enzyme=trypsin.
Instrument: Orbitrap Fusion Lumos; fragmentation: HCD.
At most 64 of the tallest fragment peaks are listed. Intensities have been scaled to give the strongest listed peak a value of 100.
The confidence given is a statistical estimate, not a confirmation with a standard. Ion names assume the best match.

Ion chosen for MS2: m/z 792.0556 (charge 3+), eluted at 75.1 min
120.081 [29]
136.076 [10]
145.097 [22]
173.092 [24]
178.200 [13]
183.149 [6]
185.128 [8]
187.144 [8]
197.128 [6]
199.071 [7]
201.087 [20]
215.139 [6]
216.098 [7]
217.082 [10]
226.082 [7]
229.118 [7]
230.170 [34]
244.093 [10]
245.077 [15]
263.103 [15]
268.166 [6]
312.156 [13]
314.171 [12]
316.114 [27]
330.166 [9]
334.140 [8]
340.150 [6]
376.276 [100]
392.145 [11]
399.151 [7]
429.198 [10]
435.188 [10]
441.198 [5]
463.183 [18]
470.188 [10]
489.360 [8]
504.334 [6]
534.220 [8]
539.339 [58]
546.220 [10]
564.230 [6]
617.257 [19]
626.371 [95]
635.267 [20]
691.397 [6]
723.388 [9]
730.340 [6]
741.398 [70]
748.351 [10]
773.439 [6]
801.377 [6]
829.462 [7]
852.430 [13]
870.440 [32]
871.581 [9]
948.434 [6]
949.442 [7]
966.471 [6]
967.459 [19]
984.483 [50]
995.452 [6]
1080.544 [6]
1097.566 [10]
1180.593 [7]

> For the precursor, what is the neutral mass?
2373.145 Da, the result of (m/z minus 1.00728) times 3.

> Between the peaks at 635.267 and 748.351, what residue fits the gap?
The residue matching the gap of 113.084 is leucine or isoleucine (L/I), residue mass 113.084.

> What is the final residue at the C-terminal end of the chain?
Lysine, K.

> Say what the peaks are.
376.276 y1, 539.339 y2, 626.371 y3, 741.398 y4, 870.440 y5, 984.483 y6, 1097.566 y7, 173.092 b2, 435.188 b4, 564.230 b5, 635.267 b6, 748.351 b7, 948.434 b9, 723.388 y4-H2O, 852.430 y5-H2O, 966.471 y6-H2O, 967.459 y6-NH3, 1080.544 y7-NH3, 546.220 b5-H2O, 617.257 b6-H2O, 730.340 b7-H2O, 801.377 b8-H2O, 145.097 a2, 185.128 int. AI, 187.144 int. TL-CO, 197.128 int. TL-H2O, 199.071 int. DT-H2O, 201.087 int. EA, 215.139 int. TL, 216.098 int. NE-CO, 217.082 int. DT, 226.082 int. NE-H2O, 229.118 int. LD, 244.093 int. NE, 245.077 int. DE, 263.103 int. FD, 312.156 int. LDT-H2O, 314.171 int. EAI, 316.114 int. DEA, 330.166 int. LDT, 334.140 int. AFD, 392.145 int. FDE, 429.198 int. DEAI, 463.183 int. AFDE, 120.081 F immonium, 136.076 Y immonium, 230.170 cleaved tag, 949.442 b9 isotope

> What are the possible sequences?
TAFDEAIAELDTLNEDSYK(tmt) (0.99)